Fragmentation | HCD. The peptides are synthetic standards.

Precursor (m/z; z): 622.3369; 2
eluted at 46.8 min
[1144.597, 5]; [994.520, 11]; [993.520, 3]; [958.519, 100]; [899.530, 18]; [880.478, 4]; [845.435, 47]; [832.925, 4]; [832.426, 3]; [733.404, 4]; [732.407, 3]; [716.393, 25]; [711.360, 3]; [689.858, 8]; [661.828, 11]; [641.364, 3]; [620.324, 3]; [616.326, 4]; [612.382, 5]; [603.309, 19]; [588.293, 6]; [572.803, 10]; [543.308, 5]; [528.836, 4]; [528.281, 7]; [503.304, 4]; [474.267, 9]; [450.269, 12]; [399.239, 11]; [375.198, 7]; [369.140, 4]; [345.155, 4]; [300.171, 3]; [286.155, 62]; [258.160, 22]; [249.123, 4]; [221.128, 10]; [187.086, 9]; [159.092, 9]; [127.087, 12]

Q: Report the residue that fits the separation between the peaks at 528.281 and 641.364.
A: Gap 113.083: leucine or isoleucine (L/I), residue mass 113.084.

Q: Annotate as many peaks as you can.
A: 375.198: y3 +AER, 474.267: y4 +V, 603.309: y5 +E, 716.393: y6 +L, 845.435: y7 +E, 958.519: y8 +L, 1144.597: y9 +W, 572.803: y9(2+), 286.155: b2 +VW, 399.239: b3 +L, 528.281: b4 +E, 641.364: b5 +L, 258.160: a2, 300.171: WL internal, 159.092: imm W

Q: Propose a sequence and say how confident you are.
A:
1. VWLELEVAER (0.99)

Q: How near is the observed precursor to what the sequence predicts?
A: From the calculated m/z, 622.3377, an error of -1.3 ppm follows.

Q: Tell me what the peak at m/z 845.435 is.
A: The signal at m/z 845.435 is annotated y7: the last 7 residues (ELEVAER), charge 1+.